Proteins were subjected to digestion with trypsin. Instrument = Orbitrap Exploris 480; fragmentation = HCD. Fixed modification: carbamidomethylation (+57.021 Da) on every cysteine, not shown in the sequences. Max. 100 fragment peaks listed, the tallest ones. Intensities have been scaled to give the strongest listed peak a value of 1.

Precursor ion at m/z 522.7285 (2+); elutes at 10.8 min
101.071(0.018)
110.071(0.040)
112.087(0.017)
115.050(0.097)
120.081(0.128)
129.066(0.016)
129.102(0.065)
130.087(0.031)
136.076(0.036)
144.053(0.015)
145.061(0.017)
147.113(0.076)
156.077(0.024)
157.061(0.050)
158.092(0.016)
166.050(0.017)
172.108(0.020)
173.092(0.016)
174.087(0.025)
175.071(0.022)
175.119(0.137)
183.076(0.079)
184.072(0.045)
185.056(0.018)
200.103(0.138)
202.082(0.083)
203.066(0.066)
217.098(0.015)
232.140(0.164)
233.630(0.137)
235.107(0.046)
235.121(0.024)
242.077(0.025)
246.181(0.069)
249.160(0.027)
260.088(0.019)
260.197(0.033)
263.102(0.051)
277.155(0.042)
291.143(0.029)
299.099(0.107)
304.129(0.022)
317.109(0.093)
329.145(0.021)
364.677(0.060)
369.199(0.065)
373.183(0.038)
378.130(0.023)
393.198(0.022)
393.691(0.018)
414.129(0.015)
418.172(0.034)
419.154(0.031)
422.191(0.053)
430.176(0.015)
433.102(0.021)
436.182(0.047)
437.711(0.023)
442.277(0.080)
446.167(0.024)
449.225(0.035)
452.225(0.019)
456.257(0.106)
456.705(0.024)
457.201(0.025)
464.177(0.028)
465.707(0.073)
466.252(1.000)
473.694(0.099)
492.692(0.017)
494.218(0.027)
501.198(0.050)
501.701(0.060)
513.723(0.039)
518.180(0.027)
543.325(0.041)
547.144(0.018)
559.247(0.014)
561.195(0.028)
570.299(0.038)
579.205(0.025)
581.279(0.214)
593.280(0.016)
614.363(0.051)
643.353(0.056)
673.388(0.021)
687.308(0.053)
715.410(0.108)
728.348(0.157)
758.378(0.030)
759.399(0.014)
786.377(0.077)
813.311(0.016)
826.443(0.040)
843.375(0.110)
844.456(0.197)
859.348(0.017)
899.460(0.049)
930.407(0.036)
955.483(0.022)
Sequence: GGSDFDPHGR
Certainty: very high
Alternative assignments: none close
Mods: none
Error: +0.4 ppm
Share of listed intensity explained: 57%
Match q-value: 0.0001
Precursor neutral mass: 1043.442 Da
Peaks accounted for: imm. H (110.07), imm. R-NH3 (112.09), b2 (115.05), imm. F (120.08), internal GS (145.06), y1-NH3 (158.09), a3 (174.09), internal SD-CO (175.07), y1 (175.12), b3-H2O (184.07), internal SD-H2O (185.06), b3 (202.08), internal SD (203.07), y2 (232.14), internal DF-CO (235.11), internal PH (235.12), internal GSD-H2O (242.08), internal GSD (260.09), internal DF (263.10), y5²⁺ (291.14), b4-H2O (299.10), b4 (317.11), y6²⁺ (364.68), y3 (369.20), internal DFD (378.13), y7²⁺ (422.19), a5 (436.18), b5-H2O (446.17), y4-NH3 (449.23), y8-H2O²⁺ (456.71), b5 (464.18), y8²⁺ (465.71), y4 (466.25), y9²⁺ (494.22), precursor-H2O²⁺ (513.72), b6-H2O (561.20), b6 (579.21), y5 (581.28), y6 (728.35), b8 (813.31), y7 (843.38), y8 (930.41)